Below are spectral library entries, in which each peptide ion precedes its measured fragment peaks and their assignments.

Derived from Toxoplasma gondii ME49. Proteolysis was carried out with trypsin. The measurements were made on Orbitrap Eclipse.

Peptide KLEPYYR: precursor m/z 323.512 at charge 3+
<pre>
Masse 84.044 Int. 152 immonium E-H2O
Masse 84.080 Int. 518 immonium K-NH3
Masse 86.096 Int. 895 immonium L/I
Masse 88.039 Int. 46
Masse 91.054 Int. 61
Masse 101.071 Int. 41
Masse 101.107 Int. 54 a(1)+
Masse 102.054 Int. 75 immonium E
Masse 108.347 Int. 30
Masse 110.071 Int. 114
Masse 112.087 Int. 49 immonium R-NH3
Masse 115.087 Int. 37
Masse 116.071 Int. 71
Masse 119.049 Int. 53
Masse 119.205 Int. 30
Masse 120.081 Int. 88
Masse 127.050 Int. 35
Masse 129.102 Int. 407
Masse 130.086 Int. 119
Masse 136.075 Int. 999 immonium Y
Masse 143.117 Int. 35
Masse 147.113 Int. 162
Masse 156.101 Int. 33
Masse 157.133 Int. 99
Masse 158.092 Int. 142 y(1)-NH3+
Masse 159.092 Int. 42
Masse 161.309 Int. 32
Masse 173.055 Int. 30
Masse 175.102 Int. 49
Masse 175.119 Int. 549 y(1)+
Masse 181.097 Int. 66
Masse 181.133 Int. 86
Masse 185.163 Int. 45
Masse 187.144 Int. 67
Masse 195.112 Int. 54
Masse 197.129 Int. 32
Masse 199.179 Int. 71
Masse 206.092 Int. 83
Masse 209.091 Int. 70
Masse 213.123 Int. 46
Masse 215.139 Int. 47 int LE-CO
Masse 218.150 Int. 74
Masse 224.176 Int. 87 b(2)-H2O+
Masse 225.161 Int. 33 b(2)-NH3+
Masse 233.129 Int. 40
Masse 240.134 Int. 37
Masse 242.187 Int. 78 b(2)+
Masse 243.135 Int. 39 int LE
Masse 248.160 Int. 147
Masse 299.140 Int. 53
Masse 321.156 Int. 116 y(2)-NH3+
Masse 338.183 Int. 456 y(2)+
Masse 353.217 Int. 117 b(3)-H2O+
Masse 361.246 Int. 69
Masse 371.232 Int. 89 b(3)+
Masse 372.228 Int. 33
Masse 419.224 Int. 74
Masse 420.228 Int. 95
Masse 450.271 Int. 36 b(4)-H2O+
Masse 461.279 Int. 45
Masse 501.246 Int. 118 y(3)+
Masse 533.305 Int. 91
</pre>
Match probability: 0.98

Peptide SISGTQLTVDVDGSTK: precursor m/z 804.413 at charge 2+
<pre>
Masse 120.081 Int. 36
Masse 129.101 Int. 32 y(1)-H2O+
Masse 145.061 Int. 38 int SG
Masse 173.128 Int. 536 a(2)+
Masse 175.119 Int. 62
Masse 200.103 Int. 72
Masse 201.123 Int. 207 b(2)+
Masse 228.098 Int. 78 int SGT-H2O
Masse 230.114 Int. 62 int TQ
Masse 246.108 Int. 51 int SGT
Masse 248.162 Int. 35 y(2)+
Masse 269.123 Int. 49 int GTQ-H2O
Masse 270.143 Int. 35 b(3)-H2O+
Masse 287.135 Int. 33 int GTQ
Masse 288.155 Int. 67 b(3)+
Masse 315.131 Int. 34
Masse 347.171 Int. 57
Masse 356.155 Int. 116
Masse 367.163 Int. 57
Masse 373.219 Int. 56
Masse 374.164 Int. 59 int SGTQ
Masse 392.213 Int. 215 y(4)+
Masse 400.221 Int. 55 int GTQL
Masse 410.203 Int. 84
Masse 428.212 Int. 52 b(5)-H2O+
Masse 438.199 Int. 41
Masse 446.224 Int. 45 b(5)+
Masse 469.245 Int. 59
Masse 487.248 Int. 61
Masse 500.732 Int. 33
Masse 507.240 Int. 185 y(5)+
Masse 538.262 Int. 49
Masse 556.272 Int. 111 b(6)-H2O+
Masse 570.280 Int. 59
Masse 594.599 Int. 33
Masse 606.310 Int. 192 y(6)+
Masse 635.819 Int. 35
Masse 651.819 Int. 55
Masse 669.353 Int. 75 b(7)-H2O+
Masse 686.832 Int. 67
Masse 687.369 Int. 48 b(7)+
Masse 695.358 Int. 65
Masse 721.335 Int. 392 y(7)+
Masse 789.399 Int. 101
Masse 795.375 Int. 48
Masse 820.405 Int. 325 y(8)+
Masse 882.415 Int. 51
Masse 903.434 Int. 48 y(9)-H2O+
Masse 921.452 Int. 999 y(9)+
Masse 952.465 Int. 99
Masse 1016.522 Int. 79 y(10)-H2O+
Masse 1023.498 Int. 107
Masse 1034.536 Int. 651 y(10)+
Masse 1036.200 Int. 34
Masse 1049.461 Int. 82
Masse 1144.589 Int. 48 y(11)-H2O+
Masse 1145.569 Int. 182 y(11)-NH3+
Masse 1148.528 Int. 50
Masse 1152.542 Int. 57
Masse 1162.592 Int. 269 y(11)+
Masse 1263.636 Int. 102 y(12)+
Masse 1320.661 Int. 131 y(13)+
Masse 1389.689 Int. 75 y(14)-H2O+
Masse 1407.691 Int. 342 y(14)+
</pre>
Match probability: 0.99

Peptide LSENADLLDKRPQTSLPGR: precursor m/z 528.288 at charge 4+
<pre>
Masse 120.081 Int. 211
Masse 129.102 Int. 463
Masse 133.042 Int. 102
Masse 147.112 Int. 132
Masse 171.112 Int. 90
Masse 173.129 Int. 137 a(2)+
Masse 181.521 Int. 170
Masse 185.165 Int. 77
Masse 186.088 Int. 74
Masse 186.122 Int. 73
Masse 187.106 Int. 67
Masse 189.087 Int. 99
Masse 199.108 Int. 209
Masse 201.123 Int. 70 b(2)+
Masse 204.134 Int. 450
Masse 217.083 Int. 90
Masse 226.118 Int. 84
Masse 227.103 Int. 252
Masse 229.154 Int. 150
Masse 247.146 Int. 94
Masse 284.124 Int. 85
Masse 333.155 Int. 87
Masse 342.131 Int. 193
Masse 351.203 Int. 521
Masse 385.196 Int. 102
Masse 385.704 Int. 85
Masse 399.205 Int. 118
Masse 422.241 Int. 525
Masse 446.168 Int. 141
Masse 446.277 Int. 83
Masse 502.730 Int. 203
Masse 503.232 Int. 254
Masse 511.737 Int. 361
Masse 512.734 Int. 122
Masse 515.296 Int. 84
Masse 521.310 Int. 283
Masse 522.306 Int. 93
Masse 543.294 Int. 999
Masse 556.308 Int. 99 y(15)+++
Masse 560.320 Int. 672
Masse 562.315 Int. 82
Masse 570.336 Int. 620 y(10)++
Masse 580.816 Int. 86
Masse 590.309 Int. 94
Masse 594.330 Int. 215 y(16)+++
Masse 627.851 Int. 341 y(11)++
Masse 631.341 Int. 240
Masse 637.341 Int. 242 y(17)+++
Masse 666.353 Int. 739 y(18)+++
Masse 681.343 Int. 230
Masse 684.390 Int. 406 y(12)++
Masse 740.937 Int. 345 y(13)++
Masse 786.419 Int. 103
Masse 796.368 Int. 898
Masse 798.446 Int. 397 y(14)++
Masse 817.451 Int. 146
Masse 833.966 Int. 247 y(15)++
Masse 855.476 Int. 92 y(8)+
Masse 884.974 Int. 97
Masse 890.985 Int. 362 y(16)++
Masse 901.448 Int. 126
Masse 907.397 Int. 197
Masse 925.419 Int. 99
Masse 926.393 Int. 117
</pre>
Match probability: 0.99

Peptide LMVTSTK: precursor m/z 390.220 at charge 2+
<pre>
Masse 72.081 Int. 91 immonium V
Masse 74.060 Int. 31 immonium T
Masse 84.044 Int. 35
Masse 84.081 Int. 151 immonium K-NH3
Masse 86.096 Int. 743 immonium L/I
Masse 101.071 Int. 18
Masse 101.108 Int. 21 immonium K
Masse 102.055 Int. 22
Masse 104.053 Int. 104 immonium M
Masse 110.071 Int. 44
Masse 113.071 Int. 23
Masse 115.087 Int. 16
Masse 120.081 Int. 56
Masse 124.112 Int. 87
Masse 128.107 Int. 26
Masse 129.102 Int. 188 y(1)-H2O+
Masse 130.086 Int. 94 y(1)-NH3+
Masse 136.076 Int. 43
Masse 143.082 Int. 21
Masse 147.113 Int. 217 y(1)+
Masse 158.092 Int. 17
Masse 161.092 Int. 32 int TS-CO
Masse 169.134 Int. 999
Masse 171.077 Int. 44 int TS-H2O
Masse 172.117 Int. 16
Masse 173.129 Int. 58 int VT-CO
Masse 175.119 Int. 79
Masse 183.113 Int. 37 int VT-H2O
Masse 189.087 Int. 18 int TS
Masse 199.181 Int. 17
Masse 201.123 Int. 88 int VT
Masse 203.122 Int. 92 int MV-CO
Masse 204.134 Int. 27
Masse 213.123 Int. 19
Masse 217.137 Int. 504 a(2)+
Masse 228.105 Int. 19
Masse 230.150 Int. 73 y(2)-H2O+
Masse 231.116 Int. 59 int MV
Masse 245.132 Int. 79 b(2)+
Masse 248.161 Int. 212 y(2)+
Masse 252.136 Int. 24
Masse 258.143 Int. 21
Masse 270.146 Int. 53
Masse 272.124 Int. 35
Masse 282.146 Int. 42
Masse 288.204 Int. 27
Masse 317.184 Int. 36 y(3)-H2O+
Masse 332.164 Int. 49 int MVT
Masse 335.193 Int. 280 y(3)+
Masse 353.180 Int. 18
Masse 371.194 Int. 53
Masse 374.204 Int. 25
Masse 401.186 Int. 29
Masse 414.247 Int. 35
Masse 418.228 Int. 36 y(4)-H2O+
Masse 436.241 Int. 292 y(4)+
Masse 491.285 Int. 18
Masse 499.289 Int. 29
Masse 517.297 Int. 51 y(5)-H2O+
Masse 524.263 Int. 26
Masse 535.309 Int. 490 y(5)+
Masse 553.321 Int. 37
Masse 648.342 Int. 31 y(6)-H2O+
Masse 666.350 Int. 301 y(6)+
</pre>
Match probability: 0.99